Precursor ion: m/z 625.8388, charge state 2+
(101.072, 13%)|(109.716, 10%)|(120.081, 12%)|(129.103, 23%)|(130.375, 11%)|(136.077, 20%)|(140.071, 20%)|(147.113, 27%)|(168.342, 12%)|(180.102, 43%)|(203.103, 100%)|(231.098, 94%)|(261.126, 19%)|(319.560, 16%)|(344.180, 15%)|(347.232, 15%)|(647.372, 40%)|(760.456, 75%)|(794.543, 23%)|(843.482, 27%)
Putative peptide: TEIM(+15.99)LSAAASLK
Estimated confidence: 99%
Elemental formula: C53H95N13O19S
Calculated monoisotopic mass: 1249.6588 Da
Bonds covered: 6 of 11
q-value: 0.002
Precursor neutral mass: 1249.663 Da
Residues the ladder does not order: T1-E2, S6-A9, S10-L11
Annotated peaks:
203.103,a2
231.098,b2
760.456,y8
647.372,y7
147.113,y1
129.103,y1-H2O
261.126,int(IM(+15.99))
347.232,y3
344.180,b3

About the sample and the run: Sample conditions: material: cell pellet. Proteins were subjected to digestion with trypsin. The instrument used was Q Exactive.